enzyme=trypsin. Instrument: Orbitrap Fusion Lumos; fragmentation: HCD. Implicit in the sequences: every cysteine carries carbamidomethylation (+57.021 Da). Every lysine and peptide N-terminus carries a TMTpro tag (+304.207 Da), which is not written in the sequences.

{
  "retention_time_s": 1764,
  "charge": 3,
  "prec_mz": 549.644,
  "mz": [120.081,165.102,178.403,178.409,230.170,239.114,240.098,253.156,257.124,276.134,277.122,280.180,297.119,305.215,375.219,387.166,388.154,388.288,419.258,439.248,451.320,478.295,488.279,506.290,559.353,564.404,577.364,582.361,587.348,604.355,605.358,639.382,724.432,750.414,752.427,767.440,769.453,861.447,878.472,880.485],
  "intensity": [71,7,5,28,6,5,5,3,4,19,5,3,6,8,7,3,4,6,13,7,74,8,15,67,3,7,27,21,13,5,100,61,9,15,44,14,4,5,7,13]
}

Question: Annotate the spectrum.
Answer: {"immonium F": 120.081, "int(QQ)": 257.124, "int(FQ)": 276.134, "intact tag": 305.215, "b1": 419.258, "y1": 451.320, "a2": 478.295, "b2-H2O": 488.279, "b2": 506.290, "a3": 577.364, "y2": 582.361, "b3-H2O": 587.348, "b3": 605.358, "y3": 639.382, "a4": 724.432, "y4-NH3": 750.414, "b4": 752.427, "y4": 767.440, "y5-NH3": 878.472, "b5": 880.485}

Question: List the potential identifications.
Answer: NSVFQQGMK
ID confidence: firm, 99%

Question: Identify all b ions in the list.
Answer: b1, b2, b3, b4 and b5.

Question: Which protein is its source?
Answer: Sodium/potassium-transporting ATPase subunit alpha-1 (ATP1A1, P05023), residues 942 to 950; number of other genes with the same peptide: 2.